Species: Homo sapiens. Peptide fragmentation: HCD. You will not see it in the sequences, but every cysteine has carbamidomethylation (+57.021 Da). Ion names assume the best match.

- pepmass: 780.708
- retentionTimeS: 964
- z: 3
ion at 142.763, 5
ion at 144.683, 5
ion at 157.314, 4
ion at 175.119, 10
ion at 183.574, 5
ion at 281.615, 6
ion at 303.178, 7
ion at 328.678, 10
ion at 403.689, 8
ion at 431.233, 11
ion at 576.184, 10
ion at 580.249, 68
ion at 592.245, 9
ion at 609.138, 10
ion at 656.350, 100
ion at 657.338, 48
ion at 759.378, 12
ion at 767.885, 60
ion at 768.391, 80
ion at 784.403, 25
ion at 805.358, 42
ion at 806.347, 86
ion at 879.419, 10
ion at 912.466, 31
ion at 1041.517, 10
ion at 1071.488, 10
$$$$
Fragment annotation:
175.119  y1
303.178  y2
431.233  y3
656.350  y5
328.678  y5^2+
784.403  y6
912.466  y7
1041.517  y8
768.391  y13^2+
580.249  b5
805.358  b7
759.378  y13-18^2+
Interpretation: HGEQQPQPPATQQ[Deamidated]QQPQQQR
Match probability: 0.45
Not ruled out: HGEQQPQ[Deamidated]PPATQQQQPQQQR - 0.35; HGEQQPQPPATQ[Deamidated]QQQPQQQR - 0.10
The peaks do not settle the modification site.
Species: Homo sapiens